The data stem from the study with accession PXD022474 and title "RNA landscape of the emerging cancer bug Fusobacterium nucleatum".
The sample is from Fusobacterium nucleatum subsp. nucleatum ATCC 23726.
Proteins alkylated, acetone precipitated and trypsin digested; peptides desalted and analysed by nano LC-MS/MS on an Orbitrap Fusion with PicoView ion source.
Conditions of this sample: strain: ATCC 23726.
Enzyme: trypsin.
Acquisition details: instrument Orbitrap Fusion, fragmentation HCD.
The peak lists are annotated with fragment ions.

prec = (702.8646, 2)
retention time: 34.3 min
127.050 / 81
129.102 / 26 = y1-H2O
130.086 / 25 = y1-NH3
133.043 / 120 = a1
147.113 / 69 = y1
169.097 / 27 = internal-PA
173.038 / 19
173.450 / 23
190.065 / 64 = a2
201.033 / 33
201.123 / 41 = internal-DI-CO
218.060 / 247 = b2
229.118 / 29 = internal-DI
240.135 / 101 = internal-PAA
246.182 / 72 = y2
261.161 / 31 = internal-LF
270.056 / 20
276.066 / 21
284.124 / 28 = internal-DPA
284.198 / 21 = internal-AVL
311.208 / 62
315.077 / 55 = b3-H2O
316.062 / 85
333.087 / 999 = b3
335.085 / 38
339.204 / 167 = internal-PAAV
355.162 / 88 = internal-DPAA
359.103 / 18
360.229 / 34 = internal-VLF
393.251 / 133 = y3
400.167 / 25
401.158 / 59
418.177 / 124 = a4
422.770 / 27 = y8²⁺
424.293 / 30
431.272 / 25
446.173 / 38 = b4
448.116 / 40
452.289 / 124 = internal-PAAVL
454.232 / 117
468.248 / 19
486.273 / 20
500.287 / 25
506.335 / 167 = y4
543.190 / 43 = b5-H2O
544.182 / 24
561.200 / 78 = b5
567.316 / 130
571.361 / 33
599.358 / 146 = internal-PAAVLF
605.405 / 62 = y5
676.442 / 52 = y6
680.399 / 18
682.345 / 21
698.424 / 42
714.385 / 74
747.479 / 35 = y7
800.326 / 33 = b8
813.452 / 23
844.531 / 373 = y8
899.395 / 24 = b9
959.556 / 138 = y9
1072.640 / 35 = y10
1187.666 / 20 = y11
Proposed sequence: C[Carbamidomethyl]GDIDPAAVLFVK
Confidence: high, 99%
Chemical formula: C63H101N15O19S; Error: +2.0 ppm; Matched intensity: 78%; Backbone bonds with an ion: 11 of 12; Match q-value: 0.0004; Source protein: Acetate kinase (ackA, Q8RED7); Measured neutral mass: 1403.715 Da